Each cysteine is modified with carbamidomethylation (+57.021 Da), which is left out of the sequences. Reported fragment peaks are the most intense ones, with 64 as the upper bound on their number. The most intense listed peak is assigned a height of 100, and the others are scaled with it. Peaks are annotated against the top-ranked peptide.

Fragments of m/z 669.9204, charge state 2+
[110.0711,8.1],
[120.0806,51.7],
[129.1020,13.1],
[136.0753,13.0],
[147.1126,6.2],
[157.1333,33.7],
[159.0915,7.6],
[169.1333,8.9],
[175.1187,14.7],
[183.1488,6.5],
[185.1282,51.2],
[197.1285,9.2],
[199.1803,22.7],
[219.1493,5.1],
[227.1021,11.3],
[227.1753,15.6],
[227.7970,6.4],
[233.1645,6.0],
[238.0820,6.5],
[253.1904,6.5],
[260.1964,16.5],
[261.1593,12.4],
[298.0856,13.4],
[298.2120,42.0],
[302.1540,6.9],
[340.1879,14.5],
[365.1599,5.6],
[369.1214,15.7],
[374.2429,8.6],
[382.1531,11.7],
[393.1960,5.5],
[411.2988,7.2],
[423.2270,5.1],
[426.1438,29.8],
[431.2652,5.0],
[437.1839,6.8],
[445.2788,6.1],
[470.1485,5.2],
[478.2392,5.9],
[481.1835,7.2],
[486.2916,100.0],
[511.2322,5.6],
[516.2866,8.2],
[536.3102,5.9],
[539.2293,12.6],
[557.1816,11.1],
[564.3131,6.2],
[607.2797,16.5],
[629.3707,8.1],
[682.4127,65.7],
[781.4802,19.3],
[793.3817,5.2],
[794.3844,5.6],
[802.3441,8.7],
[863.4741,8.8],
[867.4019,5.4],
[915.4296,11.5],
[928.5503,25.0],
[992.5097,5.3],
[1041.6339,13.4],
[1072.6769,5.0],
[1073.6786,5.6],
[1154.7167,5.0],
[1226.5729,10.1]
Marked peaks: y1 = 175.12, b2 = 185.13, b3 = 298.21, a2 = 157.13, internal-LFL = 374.24, imm(H) = 110.07, imm(F) = 120.08
Proposed peptides:
1. ALLKHLDLFLR, low
Observed mass: 1337.826 Da

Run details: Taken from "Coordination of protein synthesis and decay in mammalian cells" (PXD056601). Origin (species): Mus musculus. The digestion used trypsin. Precursors were fragmented using HCD; instrument: Orbitrap Exploris 480.